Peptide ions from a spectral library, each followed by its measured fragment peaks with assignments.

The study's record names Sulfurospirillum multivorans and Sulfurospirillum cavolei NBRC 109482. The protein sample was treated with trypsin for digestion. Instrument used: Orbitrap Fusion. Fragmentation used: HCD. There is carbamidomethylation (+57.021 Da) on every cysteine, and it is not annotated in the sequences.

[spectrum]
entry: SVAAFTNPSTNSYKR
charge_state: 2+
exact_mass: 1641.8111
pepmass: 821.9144
* (105.832, 2.2)
* (120.081, 5.8) = immonium F
* (159.113, 16.8) = a2+
* (175.119, 8.9) = y1+
* (187.108, 22.5) = b2+
* (219.113, 2.7) = int AF
* (240.134, 2.7) = b3-H2O+
* (249.123, 2.8) = int FT
* (258.145, 41.8) = b3+
* (290.150, 3.7) = int AAF
* (301.187, 4.3) = a4+
* (311.171, 7.8) = b4-H2O+
* (329.182, 26.2) = b4+
* (345.156, 2.3) = int FTN-H2O
* (359.171, 3.4)
* (363.166, 2.2) = int FTN
* (373.187, 3.5)
* (381.177, 2.4)
* (383.240, 3.2)
* (391.198, 3.3) = int AAFT
* (412.219, 2.7)
* (431.229, 3.0)
* (448.256, 5.4) = a5+
* (458.240, 7.2) = b5-H2O+
* (460.220, 2.2) = int FTNP
* (476.251, 5.3) = b5+
* (476.746, 5.6) = y8++
* (533.768, 5.6) = y9++
* (541.278, 3.1)
* (553.310, 2.8) = y4+
* (559.288, 6.0) = b6-H2O+
* (576.315, 4.1)
* (577.297, 3.2) = b6+
* (584.292, 6.6) = y10++
* (593.378, 6.4)
* (648.821, 2.2) = y11-H2O++
* (649.315, 2.4) = y11-NH3++
* (657.826, 10.7) = y11++
* (667.353, 3.7) = y5+
* (673.331, 3.7) = b7-H2O+
* (675.383, 5.7)
* (684.337, 2.4) = y12-H2O++
* (693.345, 9.4) = y12++
* (706.462, 3.7)
* (719.858, 3.0) = y13-H2O++
* (720.351, 3.8) = y13-NH3++
* (728.863, 15.1) = y13++
* (768.401, 4.8) = y6+
* (768.473, 3.3)
* (768.882, 7.2)
* (812.909, 5.4) = precursor-H2O++
* (813.407, 6.8) = precursor-NH3++
* (855.433, 7.4) = y7+
* (934.475, 2.3) = y8-H2O+
* (935.459, 3.8) = y8-NH3+
* (952.485, 100.0) = y8+
* (1049.502, 5.9) = y9-NH3+
* (1066.528, 38.8) = y9+
* (1150.550, 5.8) = y10-NH3+
* (1167.576, 48.9) = y10+
* (1297.620, 3.8) = y11-NH3+
* (1314.645, 24.5) = y11+
* (1385.682, 7.5) = y12+
* (1456.719, 7.0) = y13+
Estimated probability: 0.99

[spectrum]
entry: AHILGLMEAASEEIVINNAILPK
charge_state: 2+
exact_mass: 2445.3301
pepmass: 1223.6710
* (110.071, 8.9) = immonium H
* (120.081, 17.6)
* (129.102, 27.1) = y1-H2O+
* (136.076, 11.3)
* (147.113, 18.6) = y1+
* (171.113, 7.7) = int LG
* (173.450, 32.0)
* (173.454, 84.5)
* (183.149, 7.5)
* (199.108, 8.6)
* (201.123, 8.4)
* (207.113, 7.9)
* (209.103, 86.6) = b2+
* (215.139, 7.7)
* (226.155, 9.3) = y2-H2O+
* (244.165, 72.1) = y2+
* (300.155, 8.9)
* (322.187, 100.0) = b3+
* (357.249, 44.7) = y3+
* (413.215, 8.0) = int INNA
* (435.271, 35.9) = b4+
* (464.298, 7.5) = a5+
* (492.293, 37.3) = b5+
* (521.272, 7.6)
* (535.287, 23.2)
* (577.383, 14.2) = a6+
* (605.377, 67.1) = b6+
* (634.357, 9.0)
* (699.276, 7.4)
* (736.418, 33.1) = b7+
* (769.458, 24.0) = y7+
* (782.906, 15.2) = b15++
* (865.461, 38.0) = b8+
* (872.466, 13.0)
* (882.539, 21.2) = y8+
* (904.474, 16.9)
* (904.807, 8.0)
* (936.498, 45.7) = b9+
* (953.491, 10.8) = b18++
* (980.501, 8.0) = b19-NH3++
* (981.613, 18.3) = y9+
* (984.517, 12.3)
* (985.517, 15.9)
* (989.008, 37.7) = b19++
* (1007.534, 49.0) = b10+
* (1076.559, 8.2) = b11-H2O+
* (1094.693, 12.7) = y10+
* (1127.114, 8.9)
* (1214.665, 13.2) = precursor-H2O++
* (1257.150, 8.5)
* (1319.737, 19.7)
* (1352.653, 9.6) = b13+
* (1352.777, 12.5) = y12+
* (1439.813, 29.4) = y13+
* (1465.735, 18.1) = b14+
* (1472.754, 12.3)
* (1480.063, 7.7)
* (1510.851, 32.3) = y14+
* (1564.805, 13.7) = b15+
* (1581.881, 24.6) = y15+
* (1677.895, 11.8) = b16+
* (1710.925, 20.3) = y16+
* (1776.963, 7.6)
* (1841.967, 16.0) = y17+
Estimated probability: 0.99

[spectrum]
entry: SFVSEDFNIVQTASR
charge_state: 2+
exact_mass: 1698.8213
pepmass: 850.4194
* (120.081, 9.9) = immonium F
* (129.102, 7.1)
* (136.076, 4.5)
* (147.113, 2.4)
* (159.092, 3.4)
* (173.128, 3.3)
* (173.450, 4.3)
* (173.455, 5.8)
* (175.119, 8.4) = y1+
* (187.108, 9.9) = int VS
* (201.123, 3.3)
* (207.113, 63.9) = a2+
* (217.082, 5.1) = int SE
* (219.149, 2.4)
* (235.108, 100.0) = b2+
* (262.151, 11.4) = y2+
* (272.172, 2.6)
* (289.154, 5.0)
* (298.140, 3.2)
* (316.165, 3.7) = b3-H2O+
* (332.109, 10.3) = int SED
* (333.188, 13.3) = y3+
* (334.176, 22.9) = b3+
* (377.146, 2.7) = int DFN
* (403.198, 6.6) = b4-H2O+
* (415.161, 2.5)
* (421.208, 6.9) = b4+
* (431.178, 7.9) = int VSED
* (433.172, 4.5)
* (434.236, 29.9) = y4+
* (451.182, 2.3)
* (461.166, 2.3)
* (479.177, 2.6) = int SEDF
* (490.230, 2.4) = int DFNI
* (532.241, 4.9) = b5-H2O+
* (544.284, 4.0) = y5-H2O+
* (545.268, 3.9) = y5-NH3+
* (548.199, 3.0)
* (550.250, 2.3) = b5+
* (562.295, 44.7) = y5+
* (578.245, 2.5)
* (593.220, 2.9)
* (647.268, 5.2) = b6-H2O+
* (661.363, 73.3) = y6+
* (665.278, 4.5) = b6+
* (671.348, 2.3)
* (692.288, 2.5)
* (706.305, 4.6)
* (774.448, 26.7) = y7+
* (794.338, 2.4) = b7-H2O+
* (805.373, 3.8)
* (888.491, 46.8) = y8+
* (909.362, 2.3) = b8-NH3+
* (926.390, 2.9) = b8+
* (1035.559, 38.5) = y9+
* (1039.473, 7.0) = b9+
* (1133.558, 2.4) = y10-NH3+
* (1150.586, 54.7) = y10+
* (1261.620, 2.4) = y11-H2O+
* (1279.629, 28.8) = y11+
* (1348.651, 5.6) = y12-H2O+
* (1349.643, 6.2) = b12-H2O+
* (1366.661, 82.9) = y12+
* (1465.729, 11.6) = y13+
Estimated probability: 0.99

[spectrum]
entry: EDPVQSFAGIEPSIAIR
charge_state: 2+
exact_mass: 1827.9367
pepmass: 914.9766
* (110.071, 5.1)
* (120.081, 9.2) = immonium F
* (129.102, 9.5)
* (136.076, 18.0)
* (147.113, 6.0)
* (169.134, 35.4) = int PV-CO
* (173.129, 4.1) = int SI-CO
* (173.452, 18.0)
* (175.119, 15.3) = y1+
* (191.081, 4.4)
* (197.129, 24.2) = int PV
* (199.181, 4.2)
* (201.123, 6.1) = int SI
* (214.155, 20.1)
* (215.139, 5.0) = int IE-CO
* (216.098, 6.8) = int QS
* (242.150, 11.4) = int AGI
* (243.134, 5.6) = int IE
* (244.165, 5.0)
* (245.077, 13.4) = b2+
* (288.203, 5.9) = y2+
* (312.155, 4.3) = int DPV
* (324.119, 19.1) = b3-H2O+
* (325.187, 56.2) = int PVQ
* (342.130, 17.3) = b3+
* (345.156, 4.4) = int QSF-H2O
* (359.240, 12.3) = y3+
* (363.167, 4.5) = int QSF
* (394.208, 6.6)
* (395.193, 18.4)
* (412.219, 10.7) = int PVQS
* (413.203, 9.5) = a4+
* (423.187, 15.6) = b4-H2O+
* (440.214, 7.0) = int DPVQ
* (441.198, 10.9) = b4+
* (541.278, 5.6)
* (551.247, 7.2) = b5-H2O+
* (559.288, 5.5) = int PVQSF
* (569.257, 14.1) = b5+
* (576.279, 7.7)
* (620.268, 7.6)
* (630.325, 4.7) = int PVQSFA
* (638.278, 10.0) = b6-H2O+
* (656.289, 9.8) = b6+
* (656.410, 73.5) = y6+
* (685.876, 6.7) = y13-H2O++
* (784.436, 5.3) = y15-NH3++
* (785.348, 7.7) = b7-H2O+
* (785.453, 54.2) = y7+
* (792.942, 11.8) = y15++
* (803.358, 7.3) = b7+
* (874.396, 8.1) = b8+
* (894.496, 6.7)
* (898.537, 17.9) = y8+
* (931.417, 4.0) = b9+
* (955.558, 100.0) = y9+
* (1026.595, 88.3) = y10+
* (1053.507, 4.5)
* (1173.663, 46.0) = y11+
* (1216.572, 4.6)
* (1260.696, 76.4) = y12+
* (1370.744, 4.0) = y13-H2O+
* (1371.731, 9.2) = y13-NH3+
* (1388.754, 31.5) = y13+
Estimated probability: 0.99